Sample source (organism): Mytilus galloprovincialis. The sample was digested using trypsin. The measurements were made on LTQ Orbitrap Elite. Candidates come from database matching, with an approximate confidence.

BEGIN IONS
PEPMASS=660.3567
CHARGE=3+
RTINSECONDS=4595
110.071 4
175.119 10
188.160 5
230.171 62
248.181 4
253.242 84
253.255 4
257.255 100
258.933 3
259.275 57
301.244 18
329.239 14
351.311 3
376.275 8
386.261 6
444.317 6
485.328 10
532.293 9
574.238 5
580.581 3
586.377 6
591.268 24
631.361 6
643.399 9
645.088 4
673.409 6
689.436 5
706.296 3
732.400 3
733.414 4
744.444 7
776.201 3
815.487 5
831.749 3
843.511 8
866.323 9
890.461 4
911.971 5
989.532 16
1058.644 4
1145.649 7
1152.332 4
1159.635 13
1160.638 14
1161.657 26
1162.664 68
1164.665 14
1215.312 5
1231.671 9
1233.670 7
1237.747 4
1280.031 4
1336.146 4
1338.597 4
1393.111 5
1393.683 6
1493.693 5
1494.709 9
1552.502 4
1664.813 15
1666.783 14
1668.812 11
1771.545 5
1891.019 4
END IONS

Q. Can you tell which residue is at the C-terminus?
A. R, arginine.

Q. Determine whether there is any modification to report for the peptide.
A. Yes, list a TMT 6/10/11-plex tag on the N-terminus, a TMT 6/10/11-plex tag on K7, carbamidomethylation on C8 and carbamidomethylation on C11.

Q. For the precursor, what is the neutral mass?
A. Take the m/z, subtract 1.00728, multiply what remains by 3, and you get 1978.048 Da.

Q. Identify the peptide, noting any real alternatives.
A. [TMT6plex]-VGVTGLK[TMT6plex]C[Carbamidomethyl]DQC[Carbamidomethyl]QR
Conf.: firm, 99%
Alternatives: none found

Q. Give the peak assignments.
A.
| m/z | ion |
|---|---|
| 175.119 | y1 |
| 230.171 | tag ion |
| 301.244 | a1 |
| 329.239 | b1 |
| 386.261 | b2 |
| 485.328 | b3 |
| 574.238 | y4-NH3 |
| 586.377 | b4 |
| 591.268 | y4 |
| 643.399 | b5 |
| 706.296 | y5 |
| 866.323 | y6 |
| 1393.683 | y9 |

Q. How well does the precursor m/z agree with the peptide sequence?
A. -0.6 ppm, based on a calculated m/z of 660.3571.

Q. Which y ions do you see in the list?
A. y1, y4, y5, y6 and y9.